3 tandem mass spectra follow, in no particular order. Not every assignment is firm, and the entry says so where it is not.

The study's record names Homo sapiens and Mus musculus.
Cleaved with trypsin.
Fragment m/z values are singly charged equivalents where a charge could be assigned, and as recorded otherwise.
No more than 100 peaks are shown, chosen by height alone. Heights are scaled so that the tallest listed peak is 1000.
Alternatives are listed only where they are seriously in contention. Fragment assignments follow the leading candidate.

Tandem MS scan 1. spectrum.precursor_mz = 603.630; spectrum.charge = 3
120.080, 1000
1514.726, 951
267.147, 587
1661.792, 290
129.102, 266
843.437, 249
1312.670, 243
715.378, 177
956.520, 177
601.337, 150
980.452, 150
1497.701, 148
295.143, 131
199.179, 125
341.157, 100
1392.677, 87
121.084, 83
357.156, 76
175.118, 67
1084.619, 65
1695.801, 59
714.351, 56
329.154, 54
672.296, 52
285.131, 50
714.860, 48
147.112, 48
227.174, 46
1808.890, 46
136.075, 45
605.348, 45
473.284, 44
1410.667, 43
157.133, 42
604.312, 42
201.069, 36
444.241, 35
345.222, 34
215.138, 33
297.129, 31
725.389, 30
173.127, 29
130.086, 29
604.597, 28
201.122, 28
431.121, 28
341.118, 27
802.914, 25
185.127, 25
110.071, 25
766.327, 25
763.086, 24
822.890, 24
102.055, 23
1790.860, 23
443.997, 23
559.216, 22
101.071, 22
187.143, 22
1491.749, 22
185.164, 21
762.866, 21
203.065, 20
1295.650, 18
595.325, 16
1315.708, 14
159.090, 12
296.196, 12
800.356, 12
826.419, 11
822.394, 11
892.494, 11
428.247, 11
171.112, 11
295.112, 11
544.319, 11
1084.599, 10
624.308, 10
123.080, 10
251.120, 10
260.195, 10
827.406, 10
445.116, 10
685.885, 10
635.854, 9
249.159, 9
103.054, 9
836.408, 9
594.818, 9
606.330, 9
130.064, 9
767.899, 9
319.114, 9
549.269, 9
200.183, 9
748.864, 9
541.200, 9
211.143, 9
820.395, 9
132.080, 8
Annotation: 175.118 y1 +R, 345.222 y3 +GI, 473.284 y4 +Q, 544.319 y5 +A, 601.337 y6 +G, 715.378 y7 +N, 843.437 y8 +Q, 956.520 y9 +I, 1312.670 y11 +C[+57.0215]K[+68.0262], 714.351 y12^2 +D, 1514.726 y13 +S, 1661.792 y14 +F, 295.143 b2 +FF, 1295.650 y11-NH3, 1410.667 y12-NH3, 1497.701 y13-NH3, 748.864 y13-H2O^2, 822.394 y14-H2O^2, 822.890 y14-NH3^2, 267.147 a2, 171.112 int. GI, 203.065 int. SD, 357.156 int. C[+57.0215]K[+68.0262], 559.216 int. SDC[+57.0215]K[+68.0262], 101.071 Imm-Q, 120.080 Imm-F, 121.084 Imm-F isotope
Peptide matches:
1. FFSDC[+57.0215]K[+68.0262]IQNGAQGIR | probable
Mods: carbamidomethylation on C5 and crotonylation on K6 | Formula: C79H121N23O24S | Calculated monoisotopic mass: 1807.8676 Da | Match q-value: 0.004 | Residues the ladder does not order: C5-K6, G13-I14

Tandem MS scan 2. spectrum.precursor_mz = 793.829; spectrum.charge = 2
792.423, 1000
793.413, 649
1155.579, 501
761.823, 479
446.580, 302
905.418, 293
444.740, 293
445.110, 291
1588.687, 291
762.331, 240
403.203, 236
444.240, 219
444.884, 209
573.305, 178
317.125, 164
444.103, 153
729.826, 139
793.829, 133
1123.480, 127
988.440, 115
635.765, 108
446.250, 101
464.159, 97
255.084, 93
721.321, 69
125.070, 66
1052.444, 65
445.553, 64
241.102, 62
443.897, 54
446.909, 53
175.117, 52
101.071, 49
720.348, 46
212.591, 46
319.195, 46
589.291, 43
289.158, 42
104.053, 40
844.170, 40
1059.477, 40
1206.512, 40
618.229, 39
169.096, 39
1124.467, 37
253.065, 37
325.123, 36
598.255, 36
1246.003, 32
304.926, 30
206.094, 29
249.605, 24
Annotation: 175.117 y1 +R, 289.158 y2 +N, 403.203 y3 +N, 573.305 y5 +GI, 1052.444 y10, 1123.480 y11 +A, 635.765 y12^2 +M[+15.9949], 317.125 b3 +MGQ, 464.159 b4 +M[+15.9949], 761.823 parent-CH4SO^2, 793.829 parent^2, 101.071 Imm-Q, 104.053 Imm-M, 762.331 parent-CH4SO^2 isotope
Peptide matches:
1. MGQM[+15.9949]AM[+31.9898]GGAMGINNR | possible
2. MGQM[+15.9949]AMGGAM[+31.9898]GINNR | unlikely
Positional isomers that this scan does not fully resolve.

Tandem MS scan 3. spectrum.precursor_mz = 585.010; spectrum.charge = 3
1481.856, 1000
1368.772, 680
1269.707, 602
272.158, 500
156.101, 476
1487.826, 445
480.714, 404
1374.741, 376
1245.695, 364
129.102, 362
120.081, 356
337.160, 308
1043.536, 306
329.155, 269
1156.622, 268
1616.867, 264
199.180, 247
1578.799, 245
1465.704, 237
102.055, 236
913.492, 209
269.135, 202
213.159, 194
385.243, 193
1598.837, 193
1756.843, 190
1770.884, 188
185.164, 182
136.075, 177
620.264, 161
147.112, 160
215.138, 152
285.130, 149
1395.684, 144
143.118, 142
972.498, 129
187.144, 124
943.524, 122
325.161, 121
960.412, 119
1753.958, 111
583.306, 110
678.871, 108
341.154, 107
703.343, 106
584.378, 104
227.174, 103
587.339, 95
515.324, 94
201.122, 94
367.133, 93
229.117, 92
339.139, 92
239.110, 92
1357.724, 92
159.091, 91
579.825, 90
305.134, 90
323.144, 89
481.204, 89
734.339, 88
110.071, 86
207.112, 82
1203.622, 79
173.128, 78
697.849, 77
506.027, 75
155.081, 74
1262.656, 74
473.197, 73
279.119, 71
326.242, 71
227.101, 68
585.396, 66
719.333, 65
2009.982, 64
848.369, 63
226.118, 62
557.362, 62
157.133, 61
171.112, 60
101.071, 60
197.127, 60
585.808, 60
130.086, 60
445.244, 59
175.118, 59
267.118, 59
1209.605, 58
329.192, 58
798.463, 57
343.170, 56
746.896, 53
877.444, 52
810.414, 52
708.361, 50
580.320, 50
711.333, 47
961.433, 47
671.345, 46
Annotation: 147.112 y1 +K, 972.498 y8, 1043.536 y9 +A, 1156.622 y10 +L, 1269.707 y11 +I, 1368.772 y12 +V, 1481.856 y13 +L, 272.158 b2 +AK[+72.0211], 385.243 b3 +L, 129.102 y1-H2O, 130.086 y1-NH3, 326.242 int. LVI
Peptide matches:
1. AK[+72.0211]LVILANNC[+57.0215]PALRK | likely